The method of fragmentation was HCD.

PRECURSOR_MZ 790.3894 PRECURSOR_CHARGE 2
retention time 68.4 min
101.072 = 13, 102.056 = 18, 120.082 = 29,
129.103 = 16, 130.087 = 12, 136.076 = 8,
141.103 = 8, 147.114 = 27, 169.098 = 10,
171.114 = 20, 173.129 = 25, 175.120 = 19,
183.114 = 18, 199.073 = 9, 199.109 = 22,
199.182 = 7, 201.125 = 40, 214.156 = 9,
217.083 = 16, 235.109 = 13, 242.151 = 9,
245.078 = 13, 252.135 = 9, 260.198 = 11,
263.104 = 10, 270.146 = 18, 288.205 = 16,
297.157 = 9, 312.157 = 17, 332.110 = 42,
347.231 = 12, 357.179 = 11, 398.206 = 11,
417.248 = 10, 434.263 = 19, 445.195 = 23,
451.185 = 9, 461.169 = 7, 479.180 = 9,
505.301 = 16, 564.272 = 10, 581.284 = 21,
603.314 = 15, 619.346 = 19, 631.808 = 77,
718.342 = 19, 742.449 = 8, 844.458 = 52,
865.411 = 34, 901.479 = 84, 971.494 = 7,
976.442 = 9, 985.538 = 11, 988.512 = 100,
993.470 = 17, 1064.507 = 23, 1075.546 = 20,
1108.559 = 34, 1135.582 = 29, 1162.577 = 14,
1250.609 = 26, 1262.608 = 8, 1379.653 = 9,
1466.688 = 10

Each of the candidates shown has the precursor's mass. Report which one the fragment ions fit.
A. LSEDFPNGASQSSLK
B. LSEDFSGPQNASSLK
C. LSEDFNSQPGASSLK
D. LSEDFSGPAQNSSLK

Candidate B: LSEDFSGPQNASSLK. Matching b and y ions: 11 for A, 15 for B, 12 for C and 13 for D.

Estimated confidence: confident
Ion assignments: 988.512 = y10 | 901.479 = y9 | 844.458 = y8 | 332.110 = int(SED) | 201.125 = b2 | 120.082 = immonium F | 1135.582 = y11 | 147.114 = y1 | 1250.609 = y12 | 173.129 = a2 | 445.195 = b4 | 434.263 = y4 | 619.346 = y6 | 183.114 = b2-H2O | 102.056 = immonium E | 312.157 = b3-H2O | 217.083 = int(SE) | 129.103 = y1-H2O | 505.301 = y5 | 245.078 = int(ED) | 235.109 = int(FS) | 101.072 = immonium Q | 347.231 = y3 | 130.087 = y1-NH3 | 260.198 = y2 | 263.104 = int(DF) | 1466.688 = y14 | 1379.653 = y13 | 479.180 = int(SEDF) | 199.073 = int(SE-H2O) | 971.494 = y10-NH3